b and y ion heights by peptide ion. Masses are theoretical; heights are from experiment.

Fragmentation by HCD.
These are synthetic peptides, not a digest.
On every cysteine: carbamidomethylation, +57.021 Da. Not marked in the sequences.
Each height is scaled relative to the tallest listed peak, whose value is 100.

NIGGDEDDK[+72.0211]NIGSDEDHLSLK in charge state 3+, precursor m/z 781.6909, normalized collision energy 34
147.1128 ... 14 = y1;
228.1343 ... 33 = b2;
260.1969 ... 5 = y2;
285.1557 ... 5 = b3;
342.1772 ... 2 = b4;
347.2289 ... 19 = y3;
421.2243 ... 1 = y7^2;
457.2041 ... 1 = b5;
460.3130 ... 11 = y4;
478.7378 ... 1 = y8^2;
508.7120 ... 6 = b9^2;
522.2538 ... 2 = y9^2;
550.7646 ... 6 = y10^2;
597.3719 ... 24 = y5;
712.3988 ... 8 = y6;
764.3861 ... 5 = y13^2;
816.3006 ... 3 = b8;
841.4414 ... 6 = y7;
942.3799 ... 2 = b17^2;
956.4683 ... 11 = y8;
1016.4167 ... 30 = b9;
1043.5004 ... 18 = y9;
1058.4692 ... 7 = y19^2;
1100.5219 ... 100 = y10;
1213.6060 ... 22 = y11;
1327.6488 ... 22 = y12;
1527.7649 ... 4 = y13;
1642.7919 ... 2 = y14;
1757.8188 ... 1 = y15

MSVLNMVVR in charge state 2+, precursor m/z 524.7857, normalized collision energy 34
175.1190 ... 30 = y1;
219.0798 ... 25 = b2;
274.1874 ... 8 = y2;
318.1482 ... 9 = b3;
373.2558 ... 12 = y3;
504.2963 ... 18 = y4;
545.2752 ... 2 = b5;
618.3392 ... 75 = y5;
731.4233 ... 100 = y6;
830.4917 ... 47 = y7;
917.5237 ... 71 = y8

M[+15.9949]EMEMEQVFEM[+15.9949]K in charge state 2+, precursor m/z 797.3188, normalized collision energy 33
147.1128 ... 67 = y1;
277.0853 ... 94 = b2;
294.1482 ... 100 = y2;
408.1258 ... 67 = b3;
423.1908 ... 34 = y3;
537.1683 ... 50 = b4;
570.2592 ... 84 = y4;
669.3276 ... 36 = y5;
797.3862 ... 36 = y6;
926.4288 ... 53 = y7;
1057.4692 ... 25 = y8;
1186.5118 ... 31 = y9

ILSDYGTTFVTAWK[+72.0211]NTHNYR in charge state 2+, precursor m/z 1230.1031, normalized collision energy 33
175.1190 ... 44 = y1;
227.1754 ... 30 = b2;
429.2344 ... 30 = b4;
690.3318 ... 27 = y5;
804.3748 ... 44 = y6;
1004.4908 ... 45 = y7;
1004.4942 ... 45 = b17^2;
1190.5702 ... 38 = y8;
1261.6073 ... 41 = y9;
1362.6549 ... 100 = y10;
1461.7234 ... 49 = y11

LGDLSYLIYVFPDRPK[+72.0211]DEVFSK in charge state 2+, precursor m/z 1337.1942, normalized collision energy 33
147.1128 ... 19 = y1;
234.1448 ... 38 = y2;
286.1397 ... 55 = b3;
381.2133 ... 44 = y3;
399.2238 ... 28 = b4;
486.2558 ... 17 = b5;
649.3192 ... 41 = b6;
762.4033 ... 31 = b7;
956.4962 ... 22 = y15^2;
1177.6212 ... 39 = y9;
1389.7009 ... 100 = y11;
1536.7693 ... 85 = y12;
1635.8376 ... 48 = y13;
1798.9010 ... 91 = y14;
1911.9851 ... 26 = y15

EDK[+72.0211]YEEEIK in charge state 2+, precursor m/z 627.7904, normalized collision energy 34
147.1128 ... 36 = y1;
245.0768 ... 3 = b2;
260.1969 ... 37 = y2;
389.2395 ... 15 = y3;
445.1929 ... 21 = b3;
505.7557 ... 9 = y7^2;
518.2820 ... 30 = y4;
608.2562 ... 2 = b4;
647.3246 ... 66 = y5;
810.3880 ... 100 = y6;
866.3414 ... 2 = b6;
1010.5041 ... 15 = y7;
1125.5310 ... 5 = y8